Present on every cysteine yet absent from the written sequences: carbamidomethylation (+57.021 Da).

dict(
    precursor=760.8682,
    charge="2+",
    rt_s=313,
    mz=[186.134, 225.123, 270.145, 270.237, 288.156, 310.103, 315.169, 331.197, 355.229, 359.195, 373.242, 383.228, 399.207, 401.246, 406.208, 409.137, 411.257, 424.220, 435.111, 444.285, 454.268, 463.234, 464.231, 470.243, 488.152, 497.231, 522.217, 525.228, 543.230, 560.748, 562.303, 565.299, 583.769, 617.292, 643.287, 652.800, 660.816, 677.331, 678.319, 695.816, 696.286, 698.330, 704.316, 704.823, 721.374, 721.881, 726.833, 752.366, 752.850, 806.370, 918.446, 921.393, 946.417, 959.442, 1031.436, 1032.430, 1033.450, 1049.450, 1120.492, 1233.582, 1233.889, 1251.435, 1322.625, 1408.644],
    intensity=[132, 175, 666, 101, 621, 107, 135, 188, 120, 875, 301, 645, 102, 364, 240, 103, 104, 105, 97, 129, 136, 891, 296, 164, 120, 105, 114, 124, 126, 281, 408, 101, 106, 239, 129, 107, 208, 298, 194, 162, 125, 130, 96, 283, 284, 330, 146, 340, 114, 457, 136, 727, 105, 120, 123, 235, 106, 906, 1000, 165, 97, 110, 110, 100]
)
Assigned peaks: 406.208 (y_3 +CVK), 463.234 (y_4 +G), 562.303 (y_5 +V), 677.331 (y_6 +D), 806.370 (y_7 +E), 921.393 (y_8 +D), 1049.450 (y_9 +Q), 525.228 (y_9²⁺), 1120.492 (y_10 +A), 560.748 (y_10²⁺), 1233.582 (y_11 +L), 617.292 (y_11²⁺), 660.816 (y_12²⁺ +S), 704.316 (y_13²⁺ +S), 288.156 (b_3 +ISS), 401.246 (b_4 +L), 959.442 (b_9), 1031.436 (y_9-H2O), 1032.430 (y_9-NH3), 695.816 (y_13-NH3²⁺), 270.145 (b_3-H2O), 383.228 (b_4-H2O), 454.268 (b_5-H2O), 698.330 (b_7-NH3), 373.242 (a_4), 752.366 (precursor-NH3²⁺), 359.195 (int SSLA)
Sequence: ISSLAQDEDVGCVK - confident
Mods: only the fixed ones | Molecular formula: C62H105N17O25S | Monoisotopic mass: 1519.7188 Da | Precursor error: +2.0 ppm | Share of listed intensity explained: 67% | Backbone bonds with an ion: 11 of 13 | Taxon: Acetivibrio thermocellus | Precursor neutral mass: 1519.722 Da | Residues whose order the peaks leave open: C12-K14

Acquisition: Taxon: Acetivibrio thermocellus DSM 2360. Peptides were generated by digestion with trypsin. Spectra were acquired on timsTOF HT.